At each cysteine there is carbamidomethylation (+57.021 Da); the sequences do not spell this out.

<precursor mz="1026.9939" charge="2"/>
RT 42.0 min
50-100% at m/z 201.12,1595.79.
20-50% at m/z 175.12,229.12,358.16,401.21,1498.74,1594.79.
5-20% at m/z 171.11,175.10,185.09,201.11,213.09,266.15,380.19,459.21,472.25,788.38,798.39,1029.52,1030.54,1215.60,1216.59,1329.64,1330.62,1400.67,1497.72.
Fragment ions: 201.12 is a2, 401.21 is y3, 229.12 is b2, 1594.79 is y15, 358.16 is b3, 175.12 is y1, 1497.72 is y14, 1215.60 is y11, 380.19 is PPAN internal, 472.25 is y4, 266.15 is PPA internal, 1329.64 is y12, 459.21 is b4, 1400.67 is y13, 1029.52 is y9, 788.38 is y7
Peptide candidates:
* DIETPPANGEQLQSTAPER - very high, 99%
Modifications: none
Elemental formula: C85H137N25O34
Calculated monoisotopic mass: 2051.9760 Da
Mass error: -1.3 ppm
Share of listed intensity explained: 61%
Backbone bonds with an ion: 12 of 18
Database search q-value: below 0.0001
Neutral mass: 2051.973 Da

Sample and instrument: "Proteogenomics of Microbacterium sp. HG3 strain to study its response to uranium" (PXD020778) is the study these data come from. Material from Microbacterium sp. was analysed. Experimental condition: strain: HG3. enzyme=trypsin. The experiment used Q Exactive HF as its mass spectrometer.